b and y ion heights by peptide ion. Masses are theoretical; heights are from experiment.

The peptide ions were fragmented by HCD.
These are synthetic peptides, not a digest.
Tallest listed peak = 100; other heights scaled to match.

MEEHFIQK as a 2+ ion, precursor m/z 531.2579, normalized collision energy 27
147.113 100 y1;
261.090 76 b2;
275.171 54 y2;
336.695 30 y5^2+;
388.255 34 y3;
390.133 23 b3;
401.216 59 y6^2+;
458.205 7 b7^2+;
465.738 58 y7^2+;
527.192 37 b4;
535.324 54 y4;
672.383 65 y5;
674.260 77 b5;
787.344 98 b6;
801.425 95 y6;
915.403 76 b7;
930.468 61 y7

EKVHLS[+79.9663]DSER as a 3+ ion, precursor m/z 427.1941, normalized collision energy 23
175.119 22 y1;
304.162 6 y2;
391.194 37 y3;
393.655 36 y6^2+;
462.185 36 y7^2+;
494.272 20 b4;
506.221 26 y4;
511.719 100 y8^2+;
575.766 20 y9^2+;
673.219 20 y5

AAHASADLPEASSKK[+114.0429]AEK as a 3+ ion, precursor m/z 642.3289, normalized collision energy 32
143.081 3 b2;
147.113 15 y1;
276.155 5 y2;
280.140 62 b3;
312.640 3 b7^2+;
347.193 8 y3;
351.178 28 b4;
369.182 7 b8^2+;
402.732 4 y6^2+;
417.709 10 b9^2+;
438.210 10 b5;
446.248 9 y7^2+;
481.767 21 y8^2+;
509.247 6 b6;
517.749 2 b11^2+;
546.288 5 y9^2+;
589.330 24 y4;
594.815 100 y10^2+;
624.274 60 b7;
651.357 28 y11^2+;
708.870 7 y12^2+;
717.425 9 y5;
737.358 80 b8;
744.389 11 y13^2+;
787.905 44 y14^2+;
804.457 20 y6;
823.423 51 y15^2+;
825.416 3 b16^2+;
889.937 4 b17^2+;
891.489 44 y7;
891.953 8 y16^2+;
962.527 39 y8;
1034.490 3 b11;
1091.569 27 y9;
1188.622 60 y10

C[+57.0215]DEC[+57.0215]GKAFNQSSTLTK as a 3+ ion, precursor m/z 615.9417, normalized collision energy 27
147.113 20 y1;
248.160 15 y2;
276.065 51 b2;
361.245 3 y3;
375.631 3 b6^2+;
405.107 28 b3;
411.149 5 b7^2+;
439.733 4 y8^2+;
462.292 4 y4;
484.684 10 b8^2+;
513.267 7 y9^2+;
541.705 10 b9^2+;
549.324 21 y5;
565.138 9 b4;
605.734 12 b10^2+;
612.833 4 y11^2+;
636.356 67 y6;
641.344 55 y12^2+;
649.250 4 b11^2+;
721.359 86 y13^2+;
764.415 29 y7;
785.880 100 y14^2+;
821.292 10 b7;
843.394 64 y15^2+;
878.458 32 y8;
968.360 10 b8;
1025.526 11 y9;
1082.403 3 b9;
1096.563 15 y10

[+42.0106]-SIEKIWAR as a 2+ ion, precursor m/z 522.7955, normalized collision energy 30
175.119 18 y1;
243.134 30 b2;
246.156 15 y2;
337.211 28 y5^2+;
372.177 18 b3;
401.732 24 y6^2+;
432.235 65 y3;
458.274 39 y7^2+;
500.271 5 b4;
545.319 100 y4;
613.356 16 b5;
673.414 81 y5;
799.435 3 b6;
802.457 70 y6;
870.472 3 b7;
915.541 5 y7

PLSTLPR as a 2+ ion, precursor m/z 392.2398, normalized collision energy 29
175.119 6 y1;
211.144 9 b2;
272.172 12 y2;
298.176 4 b3;
385.256 17 y3;
399.224 2 b4;
486.303 100 y4;
609.361 2 b6

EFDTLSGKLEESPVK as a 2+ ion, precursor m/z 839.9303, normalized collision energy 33
147.113 24 y1;
246.181 4 y2;
277.118 11 b2;
343.234 38 y3;
392.145 13 b3;
430.266 39 y4;
493.193 23 b4;
493.779 1 y9^2+;
537.295 10 y10^2+;
559.309 18 y5;
593.838 10 y11^2+;
606.277 6 b5;
644.361 25 y12^2+;
688.351 18 y6;
693.309 3 b6;
701.875 16 y13^2+;
775.409 10 y14^2+;
801.435 33 y7;
929.530 11 y8;
986.552 50 y9;
991.509 5 b9;
1073.584 100 y10;
1120.552 6 b10;
1186.668 26 y11;
1249.595 5 b11;
1287.715 11 y12;
1336.627 5 b12;
1402.742 14 y13

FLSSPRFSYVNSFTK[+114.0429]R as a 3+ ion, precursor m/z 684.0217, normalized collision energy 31
175.119 5 y1;
261.160 18 b2;
348.192 3 b3;
417.257 2 y2;
518.305 11 y3;
665.373 11 y4;
693.346 1 b12^2+;
752.405 16 y5;
808.421 10 y12^2+;
851.937 10 y13^2+;
866.448 25 y6;
895.453 100 y14^2+;
922.478 4 b8;
951.995 14 y15^2+;
965.516 3 y7;
1085.542 11 b9;
1184.610 4 b10

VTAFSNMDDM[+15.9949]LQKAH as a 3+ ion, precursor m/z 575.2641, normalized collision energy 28
156.077 83 y1;
201.123 39 b2;
227.114 9 y2;
272.160 4 b3;
355.209 9 y3;
429.711 3 y7^2+;
483.267 6 y4;
487.224 3 y8^2+;
552.744 4 y9^2+;
609.766 16 y10^2+;
653.282 44 y11^2+;
726.816 52 y12^2+;
743.387 3 y6;
762.334 100 y13^2+;
812.858 48 y14^2+;
858.414 6 y7;
973.441 9 y8;
1104.481 5 y9;
1305.556 6 y11

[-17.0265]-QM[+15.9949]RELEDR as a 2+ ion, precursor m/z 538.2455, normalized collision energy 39
175.119 100 y1;
259.075 5 b2;
290.146 77 y2;
409.212 15 y6^2+;
415.176 2 b3;
419.188 27 y3;
532.273 36 y4;
544.218 4 b4;
657.302 4 b5;
661.315 24 y5;
786.345 4 b6;
901.372 3 b7